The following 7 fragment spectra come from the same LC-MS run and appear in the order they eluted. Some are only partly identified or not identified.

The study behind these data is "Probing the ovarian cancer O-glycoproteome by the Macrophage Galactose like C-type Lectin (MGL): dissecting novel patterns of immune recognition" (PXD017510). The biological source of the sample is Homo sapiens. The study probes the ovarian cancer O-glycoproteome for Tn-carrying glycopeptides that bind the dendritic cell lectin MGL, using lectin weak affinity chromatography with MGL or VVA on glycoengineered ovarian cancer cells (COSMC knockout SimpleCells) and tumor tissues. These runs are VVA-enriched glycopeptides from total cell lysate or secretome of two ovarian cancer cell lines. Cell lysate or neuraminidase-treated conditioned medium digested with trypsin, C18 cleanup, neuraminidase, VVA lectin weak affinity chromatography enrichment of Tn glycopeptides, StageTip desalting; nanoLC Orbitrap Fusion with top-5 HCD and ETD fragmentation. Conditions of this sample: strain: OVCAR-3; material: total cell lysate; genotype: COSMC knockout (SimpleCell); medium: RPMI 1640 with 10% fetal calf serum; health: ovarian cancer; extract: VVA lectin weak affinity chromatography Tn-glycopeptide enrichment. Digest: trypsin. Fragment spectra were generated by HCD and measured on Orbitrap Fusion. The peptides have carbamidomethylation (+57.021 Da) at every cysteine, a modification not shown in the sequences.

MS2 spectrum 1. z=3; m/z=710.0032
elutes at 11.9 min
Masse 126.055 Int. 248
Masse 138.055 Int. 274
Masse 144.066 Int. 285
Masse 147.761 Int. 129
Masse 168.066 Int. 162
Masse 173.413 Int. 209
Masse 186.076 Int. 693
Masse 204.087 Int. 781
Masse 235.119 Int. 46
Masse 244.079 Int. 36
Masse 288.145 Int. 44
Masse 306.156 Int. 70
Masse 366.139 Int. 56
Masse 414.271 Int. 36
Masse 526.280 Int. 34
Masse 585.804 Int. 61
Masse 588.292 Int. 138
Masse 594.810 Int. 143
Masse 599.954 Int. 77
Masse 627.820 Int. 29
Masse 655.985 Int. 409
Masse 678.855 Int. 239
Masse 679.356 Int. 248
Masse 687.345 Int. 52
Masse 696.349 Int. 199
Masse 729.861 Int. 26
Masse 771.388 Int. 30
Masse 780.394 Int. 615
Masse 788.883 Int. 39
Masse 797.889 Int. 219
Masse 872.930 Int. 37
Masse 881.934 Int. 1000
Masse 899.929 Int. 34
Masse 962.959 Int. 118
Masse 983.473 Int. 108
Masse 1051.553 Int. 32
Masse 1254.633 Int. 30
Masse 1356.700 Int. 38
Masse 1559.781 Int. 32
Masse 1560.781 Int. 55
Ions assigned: no ion series assigned
ID: not identified

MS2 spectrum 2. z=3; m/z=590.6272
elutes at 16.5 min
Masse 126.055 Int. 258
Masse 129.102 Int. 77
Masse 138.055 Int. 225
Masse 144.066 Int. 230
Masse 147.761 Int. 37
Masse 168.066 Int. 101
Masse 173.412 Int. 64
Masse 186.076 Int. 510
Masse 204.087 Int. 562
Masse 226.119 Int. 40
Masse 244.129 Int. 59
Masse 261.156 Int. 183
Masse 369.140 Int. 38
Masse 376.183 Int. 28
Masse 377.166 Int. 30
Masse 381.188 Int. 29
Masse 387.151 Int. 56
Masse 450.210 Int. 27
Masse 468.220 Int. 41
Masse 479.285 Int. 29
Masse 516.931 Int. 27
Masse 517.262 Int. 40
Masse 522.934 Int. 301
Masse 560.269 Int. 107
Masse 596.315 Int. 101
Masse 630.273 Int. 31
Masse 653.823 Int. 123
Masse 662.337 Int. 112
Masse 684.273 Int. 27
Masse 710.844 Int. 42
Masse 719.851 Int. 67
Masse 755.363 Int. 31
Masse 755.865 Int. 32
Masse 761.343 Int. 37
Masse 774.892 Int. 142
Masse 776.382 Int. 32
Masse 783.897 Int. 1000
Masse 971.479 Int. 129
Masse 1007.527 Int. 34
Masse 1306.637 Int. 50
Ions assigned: 261.156: y2 +NK | 376.183: y3 +D | 560.269: y5 +PS | 761.343: y7 +SN | 971.479: y9 +PI | 662.337: y12^2 +HSK | 719.851: y13^2 +D | 244.129: b2 +KD | 381.188: b3 +H | 468.220: b4 +S | 596.315: b5 +K | 1007.527: b9 | 1306.637: b12 +PSD | 653.823: b12^2 | 710.844: b13^2 +N | 129.102: y1-H2O | 226.119: b2-H2O | 450.210: b4-H2O | 138.055: oxonium HexNAc fragment | 144.066: oxonium HexNAc fragment | 168.066: oxonium HexNAc-2H2O | 186.076: oxonium HexNAc-H2O | 204.087: oxonium HexNAc | 522.934: Y0^3 | 783.897: Y0^2
ID: KDHSKPISNPSDNK with O-linked sugar of composition HexNAc1 (+203.079 Da); the site is not settled (good)

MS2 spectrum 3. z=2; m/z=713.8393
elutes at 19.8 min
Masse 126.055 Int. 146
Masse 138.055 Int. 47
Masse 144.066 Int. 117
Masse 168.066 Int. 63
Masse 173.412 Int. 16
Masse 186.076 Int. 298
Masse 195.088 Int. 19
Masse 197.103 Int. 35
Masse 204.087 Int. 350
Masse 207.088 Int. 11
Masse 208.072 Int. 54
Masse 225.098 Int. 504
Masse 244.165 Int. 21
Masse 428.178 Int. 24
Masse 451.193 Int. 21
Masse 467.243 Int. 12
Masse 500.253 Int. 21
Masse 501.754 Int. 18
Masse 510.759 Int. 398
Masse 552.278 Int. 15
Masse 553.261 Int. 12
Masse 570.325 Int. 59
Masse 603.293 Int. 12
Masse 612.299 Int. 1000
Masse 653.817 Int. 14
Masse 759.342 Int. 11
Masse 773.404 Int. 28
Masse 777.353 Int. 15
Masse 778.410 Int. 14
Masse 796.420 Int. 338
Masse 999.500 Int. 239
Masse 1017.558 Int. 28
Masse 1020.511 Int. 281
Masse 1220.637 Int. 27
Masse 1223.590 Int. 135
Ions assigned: 244.165: y2 +PK | 570.325: y5 +PQT | 796.420: y7 +PE | 467.243: y8^2 +H | 225.098: b2 +SH | 451.193: b4 +PE | 777.353: b7 +PQT | 778.410: y7-H2O | 207.088: b2-H2O | 759.342: b7-H2O | 197.103: a2 | 138.055: oxonium HexNAc fragment | 144.066: oxonium HexNAc fragment | 168.066: oxonium HexNAc-2H2O | 186.076: oxonium HexNAc-H2O | 204.087: oxonium HexNAc | 510.759: Y0^2 | 612.299: Y1^2 | 1020.511: Y0 | 1223.590: Y1 | 553.261: int(PEPQT)
ID: SHPEPQTPK, carrying O-linked sugar of composition HexNAc2 (+406.159 Da) at an undetermined site (good)

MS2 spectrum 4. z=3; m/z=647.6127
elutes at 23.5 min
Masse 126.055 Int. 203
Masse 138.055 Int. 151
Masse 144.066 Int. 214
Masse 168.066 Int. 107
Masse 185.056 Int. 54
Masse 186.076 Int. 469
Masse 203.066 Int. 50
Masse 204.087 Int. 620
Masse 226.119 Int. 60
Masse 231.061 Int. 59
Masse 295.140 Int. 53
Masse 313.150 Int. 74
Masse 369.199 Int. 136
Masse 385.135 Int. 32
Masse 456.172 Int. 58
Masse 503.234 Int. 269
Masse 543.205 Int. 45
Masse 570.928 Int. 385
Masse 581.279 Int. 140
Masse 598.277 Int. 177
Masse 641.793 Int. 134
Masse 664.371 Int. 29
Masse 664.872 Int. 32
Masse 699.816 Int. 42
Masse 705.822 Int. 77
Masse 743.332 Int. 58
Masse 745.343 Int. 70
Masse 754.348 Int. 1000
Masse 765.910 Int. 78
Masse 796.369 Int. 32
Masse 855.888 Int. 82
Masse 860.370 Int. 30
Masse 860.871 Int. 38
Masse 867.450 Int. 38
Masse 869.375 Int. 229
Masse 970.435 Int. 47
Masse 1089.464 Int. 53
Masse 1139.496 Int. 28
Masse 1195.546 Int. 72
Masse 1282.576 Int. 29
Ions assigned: 369.199: y3 +HGR | 581.279: y5 +PD | 796.369: y7 +SQ | 970.435: y9 +SS | 1195.546: y11 +PQ | 598.277: y11^2 | 1282.576: y12 +S | 641.793: y12^2 | 705.822: y14^2 +GA | 754.348: y15^2 +P | 503.234: y15^3 | 231.061: b2 +DD | 385.135: b4 +PG | 456.172: b5 +A | 543.205: b6 +S | 745.343: y15-H2O^2 | 203.066: a2 | 138.055: oxonium HexNAc fragment | 144.066: oxonium HexNAc fragment | 168.066: oxonium HexNAc-2H2O | 186.076: oxonium HexNAc-H2O | 204.087: oxonium HexNAc | 869.375: Y0^2 | 226.119: int(PQ) | 295.140: int(SPQ-H2O) | 313.150: int(SPQ)
ID: DDPGASPQSSSQPDHGR and O-linked sugar of composition HexNAc1 (+203.079 Da), position not fixed by the fragments (good)

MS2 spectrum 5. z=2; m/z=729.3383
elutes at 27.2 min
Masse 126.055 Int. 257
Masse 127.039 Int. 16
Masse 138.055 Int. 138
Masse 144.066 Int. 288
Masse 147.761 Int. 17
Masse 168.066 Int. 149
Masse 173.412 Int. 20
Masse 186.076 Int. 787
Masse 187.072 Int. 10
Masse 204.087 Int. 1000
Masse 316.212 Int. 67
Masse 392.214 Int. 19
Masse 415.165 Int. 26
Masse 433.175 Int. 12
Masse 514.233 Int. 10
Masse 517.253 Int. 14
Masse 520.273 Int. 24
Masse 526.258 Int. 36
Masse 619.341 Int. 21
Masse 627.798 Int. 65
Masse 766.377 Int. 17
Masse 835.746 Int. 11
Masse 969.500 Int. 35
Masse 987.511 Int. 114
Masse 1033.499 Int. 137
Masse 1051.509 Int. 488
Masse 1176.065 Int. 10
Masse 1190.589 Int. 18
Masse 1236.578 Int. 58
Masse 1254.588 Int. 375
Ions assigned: 392.214: y4 | 520.273: y5 +Q | 619.341: y6 +V | 766.377: y7 +M[+15.9949] | 187.072: b2 +EG | 433.175: b4 +VM[+15.9949] | 415.165: b4-H2O | 514.233: b5-H2O | 138.055: oxonium HexNAc fragment | 144.066: oxonium HexNAc fragment | 168.066: oxonium HexNAc-2H2O | 186.076: oxonium HexNAc-H2O | 204.087: oxonium HexNAc | 526.258: Y0^2 | 627.798: Y1^2 | 1051.509: Y0 | 1254.588: Y1
ID: EGVM[+15.9949]VQTSGK, carrying O-linked sugar of composition HexNAc2 (+406.159 Da) at an undetermined site (good)

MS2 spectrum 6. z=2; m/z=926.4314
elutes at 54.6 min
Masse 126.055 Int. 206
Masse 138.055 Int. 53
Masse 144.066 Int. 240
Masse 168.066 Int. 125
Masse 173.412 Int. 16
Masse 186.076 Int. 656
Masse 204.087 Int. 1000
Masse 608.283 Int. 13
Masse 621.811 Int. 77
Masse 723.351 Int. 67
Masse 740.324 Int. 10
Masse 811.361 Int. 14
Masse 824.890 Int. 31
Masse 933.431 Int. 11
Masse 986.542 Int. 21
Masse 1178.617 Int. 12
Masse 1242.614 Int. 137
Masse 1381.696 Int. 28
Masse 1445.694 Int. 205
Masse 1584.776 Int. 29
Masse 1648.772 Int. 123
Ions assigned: no ion series assigned
ID: no reliable match

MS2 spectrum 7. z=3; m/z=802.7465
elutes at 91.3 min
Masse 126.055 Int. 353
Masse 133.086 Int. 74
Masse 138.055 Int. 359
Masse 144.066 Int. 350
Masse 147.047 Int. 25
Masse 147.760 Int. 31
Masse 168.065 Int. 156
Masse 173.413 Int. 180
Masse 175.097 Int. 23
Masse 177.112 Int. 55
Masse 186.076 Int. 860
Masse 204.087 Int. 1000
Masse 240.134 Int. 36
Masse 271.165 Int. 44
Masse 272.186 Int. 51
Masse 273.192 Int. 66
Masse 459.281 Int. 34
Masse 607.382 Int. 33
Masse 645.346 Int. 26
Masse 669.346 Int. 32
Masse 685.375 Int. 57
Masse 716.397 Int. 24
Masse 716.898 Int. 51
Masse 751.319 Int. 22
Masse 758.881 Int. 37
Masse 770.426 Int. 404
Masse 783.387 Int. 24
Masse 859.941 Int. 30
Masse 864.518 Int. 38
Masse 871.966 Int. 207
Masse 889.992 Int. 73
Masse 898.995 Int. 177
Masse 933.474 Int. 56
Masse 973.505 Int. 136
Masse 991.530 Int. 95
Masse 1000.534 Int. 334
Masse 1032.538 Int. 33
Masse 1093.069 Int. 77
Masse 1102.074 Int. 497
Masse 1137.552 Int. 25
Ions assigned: no ion series assigned
ID: unidentified